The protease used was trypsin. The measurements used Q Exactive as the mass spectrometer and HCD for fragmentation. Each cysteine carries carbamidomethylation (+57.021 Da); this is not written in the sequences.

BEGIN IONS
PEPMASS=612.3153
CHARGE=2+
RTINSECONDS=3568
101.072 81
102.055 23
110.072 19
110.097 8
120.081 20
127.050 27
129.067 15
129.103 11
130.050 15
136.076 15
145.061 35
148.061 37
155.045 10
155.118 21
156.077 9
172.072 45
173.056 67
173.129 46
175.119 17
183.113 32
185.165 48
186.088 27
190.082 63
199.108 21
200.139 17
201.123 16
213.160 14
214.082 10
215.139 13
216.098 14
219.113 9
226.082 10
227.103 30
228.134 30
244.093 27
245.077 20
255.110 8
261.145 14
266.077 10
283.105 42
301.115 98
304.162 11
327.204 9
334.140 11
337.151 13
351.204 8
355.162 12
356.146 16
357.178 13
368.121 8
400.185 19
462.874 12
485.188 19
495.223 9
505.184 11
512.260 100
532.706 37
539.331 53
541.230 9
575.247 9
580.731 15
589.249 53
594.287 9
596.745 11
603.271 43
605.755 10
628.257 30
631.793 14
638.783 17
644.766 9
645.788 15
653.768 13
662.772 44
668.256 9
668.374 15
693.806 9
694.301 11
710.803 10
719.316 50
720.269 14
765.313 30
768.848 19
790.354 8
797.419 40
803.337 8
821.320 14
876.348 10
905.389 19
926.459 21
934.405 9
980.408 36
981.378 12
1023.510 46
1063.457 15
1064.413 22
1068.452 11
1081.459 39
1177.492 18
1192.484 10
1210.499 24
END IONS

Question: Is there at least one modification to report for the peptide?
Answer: Negative.

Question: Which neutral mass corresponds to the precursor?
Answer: Mass (neutral) 1222.616 Da, computed as (m/z − 1.00728) × 2.

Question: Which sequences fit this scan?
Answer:
#1 TVPEEEPVAPR, high

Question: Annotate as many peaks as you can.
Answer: y1 175.12 | y5 539.33 | y6 668.37 | y7 797.42 | y8 926.46 | y9 1023.51 | y9(2+) 512.26 | b2 201.12 | b2-H2O 183.11 | a2 173.13 | imm E 102.06

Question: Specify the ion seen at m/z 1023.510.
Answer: The identity of the m/z 1023.510 peak is y9: the last 9 residues (PEEEPVAPR), charge 1+.